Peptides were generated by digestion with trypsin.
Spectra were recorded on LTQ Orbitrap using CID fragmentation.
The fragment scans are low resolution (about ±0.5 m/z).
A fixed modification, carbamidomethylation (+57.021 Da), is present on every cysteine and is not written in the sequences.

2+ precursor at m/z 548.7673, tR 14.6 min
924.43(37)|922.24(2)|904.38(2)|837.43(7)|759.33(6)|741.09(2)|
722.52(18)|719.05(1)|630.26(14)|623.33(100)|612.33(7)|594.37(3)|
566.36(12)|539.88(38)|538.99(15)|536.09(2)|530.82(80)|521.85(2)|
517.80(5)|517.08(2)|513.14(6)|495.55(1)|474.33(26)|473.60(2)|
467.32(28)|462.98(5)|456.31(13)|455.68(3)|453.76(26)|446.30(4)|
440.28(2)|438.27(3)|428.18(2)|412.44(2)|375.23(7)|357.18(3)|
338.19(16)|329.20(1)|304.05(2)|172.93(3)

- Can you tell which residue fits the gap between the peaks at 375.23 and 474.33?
  Difference 99.10, in line with valine (V) (residue mass 99.07).

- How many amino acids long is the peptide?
  It contains 10 residues.

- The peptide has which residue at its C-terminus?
  That is arginine (R).

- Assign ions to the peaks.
  338.19,y2 +YR
467.32,y3 +E
566.36,y4 +V
623.33,y5 +G
722.52,y6 +V
837.43,y7 +D
924.43,y8 +S
462.98,y8(2+)
172.93,b2 +AT
375.23,b4 +SD
474.33,b5 +V
630.26,b7 +GV
759.33,b8 +E
922.24,b9 +Y
453.76,y8-H2O(2+)
357.18,b4-H2O
456.31,b5-H2O
612.33,b7-H2O
904.38,b9-H2O
446.30,a5
539.88,prec-H2O(2+)

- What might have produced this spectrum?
  1. ATSDVGVEYR, 0.99

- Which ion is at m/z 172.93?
  m/z 172.93, ion b2, the first 2 residues (AT), charge 1+.

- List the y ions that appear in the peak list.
  y2, y3, y4, y5, y6, y7 and y8.

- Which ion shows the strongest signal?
  mz=623.33; ion=y5; description=the last 5 residues (GVEYR), charge 1+